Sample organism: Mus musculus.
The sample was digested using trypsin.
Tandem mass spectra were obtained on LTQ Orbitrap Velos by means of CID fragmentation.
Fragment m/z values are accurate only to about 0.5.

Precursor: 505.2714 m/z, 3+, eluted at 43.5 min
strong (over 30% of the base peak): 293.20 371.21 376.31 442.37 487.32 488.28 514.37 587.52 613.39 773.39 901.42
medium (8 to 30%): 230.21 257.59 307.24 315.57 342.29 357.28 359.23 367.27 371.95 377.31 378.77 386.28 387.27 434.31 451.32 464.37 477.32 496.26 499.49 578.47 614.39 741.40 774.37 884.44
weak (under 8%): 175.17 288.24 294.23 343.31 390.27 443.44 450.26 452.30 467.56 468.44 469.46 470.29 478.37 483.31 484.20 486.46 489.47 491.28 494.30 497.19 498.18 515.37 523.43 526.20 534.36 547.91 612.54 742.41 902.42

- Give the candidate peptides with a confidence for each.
  [TMT6plex]-HFVQWC[Nethylmaleimide]ALR - 99%

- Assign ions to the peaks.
  y1+ (175.17), b2++ (257.59), y2+ (288.24), b3++ (307.24), y3-NH3+ (342.29), y3+ (359.23), b1+ (367.27), b4++ (371.21), y5++ (387.27), y6++ (451.32), b5++ (464.37), b2-H2O+ (496.26), b2-H2O+ M+1 (497.19), parent-H2O+++ (499.49), b2+ (514.37), b2+ M+1 (515.37), b6++ (578.47), b3+ (613.39), b3+ M+1 (614.39), b4+ (741.40), b4+ M+1 (742.41), y5+ (773.39), y5+ M+1 (774.37), y6-NH3+ (884.44), y6+ (901.42), y6+ M+1 (902.42)

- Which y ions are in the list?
  y1, y2, y3, y5 and y6.

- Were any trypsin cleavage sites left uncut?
  Count: 0.